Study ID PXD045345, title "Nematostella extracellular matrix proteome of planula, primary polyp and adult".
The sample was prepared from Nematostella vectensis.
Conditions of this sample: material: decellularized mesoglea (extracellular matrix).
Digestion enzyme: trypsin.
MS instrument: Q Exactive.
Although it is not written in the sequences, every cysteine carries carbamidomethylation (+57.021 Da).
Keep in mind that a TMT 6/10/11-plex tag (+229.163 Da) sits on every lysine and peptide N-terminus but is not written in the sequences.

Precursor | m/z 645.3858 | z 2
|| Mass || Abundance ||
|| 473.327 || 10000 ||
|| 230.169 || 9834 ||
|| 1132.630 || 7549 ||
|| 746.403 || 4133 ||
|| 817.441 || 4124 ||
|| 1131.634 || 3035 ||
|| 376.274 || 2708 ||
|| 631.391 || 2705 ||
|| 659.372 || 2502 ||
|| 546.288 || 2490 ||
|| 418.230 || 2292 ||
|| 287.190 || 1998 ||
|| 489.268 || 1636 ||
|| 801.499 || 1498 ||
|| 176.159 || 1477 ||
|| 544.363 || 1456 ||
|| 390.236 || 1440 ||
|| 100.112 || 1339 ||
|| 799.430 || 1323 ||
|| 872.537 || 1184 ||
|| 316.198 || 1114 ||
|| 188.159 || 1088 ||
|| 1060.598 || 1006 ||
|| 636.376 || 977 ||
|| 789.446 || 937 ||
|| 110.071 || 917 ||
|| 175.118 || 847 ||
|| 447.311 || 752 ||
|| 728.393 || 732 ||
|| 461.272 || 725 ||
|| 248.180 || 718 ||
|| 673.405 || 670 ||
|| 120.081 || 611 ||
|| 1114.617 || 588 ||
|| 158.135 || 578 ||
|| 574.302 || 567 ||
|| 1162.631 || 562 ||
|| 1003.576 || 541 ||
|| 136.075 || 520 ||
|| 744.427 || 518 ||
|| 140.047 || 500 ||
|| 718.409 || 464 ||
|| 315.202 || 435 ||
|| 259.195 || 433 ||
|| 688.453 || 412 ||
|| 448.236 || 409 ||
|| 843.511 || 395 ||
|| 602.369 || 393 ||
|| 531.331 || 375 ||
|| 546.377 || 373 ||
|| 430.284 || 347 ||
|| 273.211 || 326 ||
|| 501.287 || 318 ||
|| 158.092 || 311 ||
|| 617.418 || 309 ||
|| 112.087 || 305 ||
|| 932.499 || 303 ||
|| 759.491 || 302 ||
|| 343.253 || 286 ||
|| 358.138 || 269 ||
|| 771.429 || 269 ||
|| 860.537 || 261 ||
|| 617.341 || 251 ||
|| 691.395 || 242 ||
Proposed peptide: GMAGLSAPK
Estimated confidence: 99%
Mods: only the fixed ones | Monoisotopic mass: 1288.7579 Da | Precursor error: -0.7 ppm | Intensity explained: 65% | Bond coverage: 8 of 8 | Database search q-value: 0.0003 | Organism: Nematostella vectensis | Precursor neutral mass: 1288.757 Da | Order not shown by the fragments: none
Annotation: y(1) = 376.274, y(2) = 473.327, y(3) = 544.363, y(4) = 631.391, y(4)++ = 316.198, y(6) = 801.499, y(7) = 872.537, y(8) = 1003.576, b(1) = 287.190, b(2) = 418.230, b(3) = 489.268, b(4) = 546.288, b(5) = 659.372, b(6) = 746.403, b(7) = 817.441, b(6)-H2O = 728.393, b(7)-H2O = 799.430, a(1) = 259.195, a(2) = 390.236, a(3) = 461.272, a(6) = 718.409, a(7) = 789.446, precursor-H2O++ = 636.376, tag ion = 230.169